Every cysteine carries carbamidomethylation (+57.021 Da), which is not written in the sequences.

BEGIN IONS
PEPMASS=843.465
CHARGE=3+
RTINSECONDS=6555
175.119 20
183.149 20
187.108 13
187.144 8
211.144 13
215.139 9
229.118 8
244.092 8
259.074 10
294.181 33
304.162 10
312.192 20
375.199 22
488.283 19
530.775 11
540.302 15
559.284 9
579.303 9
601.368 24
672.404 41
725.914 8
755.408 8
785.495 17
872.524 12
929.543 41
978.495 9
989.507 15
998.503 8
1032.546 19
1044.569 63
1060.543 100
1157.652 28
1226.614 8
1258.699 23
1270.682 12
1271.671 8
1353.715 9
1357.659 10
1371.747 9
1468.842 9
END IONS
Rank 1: DVTSRPVSFAPLTLDGSLALLAER 0.99
Chemical formula: C112H186N30O36
Matched intensity: 90%
Backbone bonds with an ion: 17 of 23
Observed mass: 2527.373 Da
Order not shown by the fragments: D1-R5, P6-V7, S8-F9
Interpreted peaks:
175.119: y1
183.149: internal PL-CO
187.108: a2
187.144: internal LT-CO
211.144: internal PL
215.139: internal LT
229.118: internal LD
294.181: internal PLT-H2O
304.162: y2
312.192: internal PLT
375.199: y3
488.283: y4
530.775: b10^2
540.302: internal PLTLD
559.284: b5
579.303: b11^2
601.368: y5
672.404: y6
725.914: y14-H2O^2
755.408: b7
785.495: y7
872.524: y8
929.543: y9
989.507: b9
1032.546: a10
1044.569: y10
1060.543: b10
1157.652: y11
1258.699: y12
1270.682: b12
1353.715: b13-H2O
1468.842: y14

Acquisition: Sample organism: Myxococcus xanthus DK 1622. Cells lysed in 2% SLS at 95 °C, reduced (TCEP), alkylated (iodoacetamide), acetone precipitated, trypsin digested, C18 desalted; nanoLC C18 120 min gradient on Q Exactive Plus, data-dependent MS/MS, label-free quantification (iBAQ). Sample conditions: strain: DK1622 derivative. Cleaved with trypsin.